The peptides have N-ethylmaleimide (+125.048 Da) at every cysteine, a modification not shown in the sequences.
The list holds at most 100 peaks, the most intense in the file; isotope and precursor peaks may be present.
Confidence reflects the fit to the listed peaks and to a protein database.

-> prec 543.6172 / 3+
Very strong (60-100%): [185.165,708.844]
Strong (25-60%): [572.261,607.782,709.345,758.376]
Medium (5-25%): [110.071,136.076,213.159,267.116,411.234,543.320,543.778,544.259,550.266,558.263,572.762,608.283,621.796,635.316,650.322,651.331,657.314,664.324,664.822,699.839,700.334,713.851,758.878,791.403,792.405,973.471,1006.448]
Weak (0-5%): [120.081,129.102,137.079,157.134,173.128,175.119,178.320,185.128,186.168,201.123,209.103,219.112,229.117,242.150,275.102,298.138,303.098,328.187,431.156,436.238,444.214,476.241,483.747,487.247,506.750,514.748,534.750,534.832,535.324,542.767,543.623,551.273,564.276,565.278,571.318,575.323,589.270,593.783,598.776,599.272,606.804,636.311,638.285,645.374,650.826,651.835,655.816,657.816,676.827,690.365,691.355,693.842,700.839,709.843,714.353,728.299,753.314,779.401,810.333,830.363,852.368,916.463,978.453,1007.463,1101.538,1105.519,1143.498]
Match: LVDSLQGHDGPVHALA (99%)
Modified residues: none
Formula: C71H113N21O23
Theoretical neutral mass: 1627.8318 Da
Mass error: -1.3 ppm
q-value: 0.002
Precursor neutral mass: 1627.830 Da
Order not shown by the fragments: S4-L5, D9-V12, H13-A14, L15-A16
Assigned peaks:
411.234 → y4
779.401 → y8
916.463 → y9
973.471 → y10
487.247 → y10 2+
1101.538 → y11
651.331 → y13 2+
708.844 → y14 2+
758.376 → y15 2+
213.159 → b2
328.187 → b3
713.851 → b14 2+
185.128 → y2-H2O
699.839 → y14-H2O 2+
185.165 → a2
173.128 → internal SL-CO
201.123 → internal SL
209.103 → internal HA
242.150 → internal LQ
110.071 → imm H
186.168 → a2 M+1
651.835 → y13 2+ M+1
700.334 → y14-H2O 2+ M+1
700.839 → y14-H2O 2+ M+2
709.345 → y14 2+ M+1
709.843 → y14 2+ M+2
714.353 → b14 2+ M+1
758.878 → y15 2+ M+1

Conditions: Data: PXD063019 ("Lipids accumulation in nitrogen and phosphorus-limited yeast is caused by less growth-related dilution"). Species listed for the study: Yarrowia lipolytica and Rhodotorula toruloides. Recorded for this sample: strain: IFO0880; material: cells; method: label-free data-dependent acquisition, Orbitrap Fusion Lumos. Digestion of the proteins employed trypsin. MS/MS fragmentation: HCD.